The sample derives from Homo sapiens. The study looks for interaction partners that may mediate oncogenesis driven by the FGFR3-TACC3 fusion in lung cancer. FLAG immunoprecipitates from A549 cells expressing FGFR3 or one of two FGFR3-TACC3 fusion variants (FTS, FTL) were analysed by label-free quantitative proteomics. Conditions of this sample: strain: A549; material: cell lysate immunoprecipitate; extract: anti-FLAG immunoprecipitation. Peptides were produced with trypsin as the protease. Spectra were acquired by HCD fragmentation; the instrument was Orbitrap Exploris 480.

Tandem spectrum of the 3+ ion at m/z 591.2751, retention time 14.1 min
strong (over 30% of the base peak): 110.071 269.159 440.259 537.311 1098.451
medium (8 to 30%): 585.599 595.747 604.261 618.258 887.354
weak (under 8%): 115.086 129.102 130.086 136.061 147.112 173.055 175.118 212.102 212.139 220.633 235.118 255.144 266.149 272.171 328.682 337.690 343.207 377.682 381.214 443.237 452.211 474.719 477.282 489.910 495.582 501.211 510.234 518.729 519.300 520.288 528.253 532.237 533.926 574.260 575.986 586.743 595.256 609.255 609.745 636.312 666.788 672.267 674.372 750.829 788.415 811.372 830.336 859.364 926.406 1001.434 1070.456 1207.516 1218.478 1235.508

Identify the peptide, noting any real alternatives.
GDDGRGGGTGGPNHPPAPR
Est. probability: 0.99

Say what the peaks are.
mz,ion
110.071,imm. H
173.055,b2
175.118,y1
212.102,internal PN
220.633,y4 2+
235.118,internal HP
255.144,y2-NH3
266.149,internal PPA
269.159,y5 2+
272.171,y2
337.690,y6 2+
343.207,y3
440.259,y4
443.237,y8 2+
495.582,y16 3+
520.288,y5-NH3
533.926,y17 3+
537.311,y5
585.599,precursor-NH3 3+
609.255,b14-H2O 2+
609.745,b14-NH3 2+
618.258,b14 2+
636.312,y14 2+
666.788,b15 2+
672.267,b8
674.372,y6
750.829,b17 2+
788.415,y7
830.336,b10
859.364,a11
887.354,b11
1070.456,a13
1098.451,b13
1207.516,a14
1218.478,b14-NH3
1235.508,b14